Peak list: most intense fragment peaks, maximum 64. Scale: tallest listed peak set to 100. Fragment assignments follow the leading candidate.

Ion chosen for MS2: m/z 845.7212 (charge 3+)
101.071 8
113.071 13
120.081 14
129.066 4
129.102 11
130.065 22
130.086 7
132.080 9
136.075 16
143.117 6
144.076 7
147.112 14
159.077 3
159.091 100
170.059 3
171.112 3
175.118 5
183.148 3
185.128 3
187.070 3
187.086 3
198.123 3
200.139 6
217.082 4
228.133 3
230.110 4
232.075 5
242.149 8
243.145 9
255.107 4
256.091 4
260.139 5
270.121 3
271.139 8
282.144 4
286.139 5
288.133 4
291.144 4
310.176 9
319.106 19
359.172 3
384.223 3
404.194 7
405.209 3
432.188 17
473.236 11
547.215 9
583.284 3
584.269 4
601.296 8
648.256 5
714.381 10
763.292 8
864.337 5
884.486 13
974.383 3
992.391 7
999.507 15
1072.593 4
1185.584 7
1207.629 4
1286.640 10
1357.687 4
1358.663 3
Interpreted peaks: 147.11 -> y1, 310.18 -> y2, 473.24 -> y3, 601.30 -> y4, 714.38 -> y5, 884.49 -> y7, 999.51 -> y8, 1185.58 -> y9, 1286.64 -> y10, 1357.69 -> y11, 319.11 -> b2, 432.19 -> b3, 547.22 -> b4, 648.26 -> b5, 763.29 -> b6, 864.34 -> b7, 992.39 -> b8, 129.10 -> y1-H2O, 130.09 -> y1-NH3, 583.28 -> y4-H2O, 584.27 -> y4-NH3, 255.11 -> b2-CH4SO, 974.38 -> b8-H2O, 404.19 -> a3, 143.12 -> internal GI-CO, 171.11 -> internal GI, 200.14 -> internal NI-CO, 217.08 -> internal DT, 228.13 -> internal NI, 242.15 -> internal LQ, 260.14 -> internal TW-CO, 270.12 -> internal TW-H2O, 286.14 -> internal DGI, 288.13 -> internal TW, 359.17 -> internal WAT, 405.21 -> internal LQY, 101.07 -> imm. Q, 136.08 -> imm. Y, 159.09 -> imm. W
Candidate peptides: {"[Carbamidomethyl]-M[Oxidation]NIDTDTQWATWDGILQYYK": "75%"}

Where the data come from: Cleaved with trypsin. The peptide ions were fragmented by HCD; the mass spectrometer was Q Exactive HF.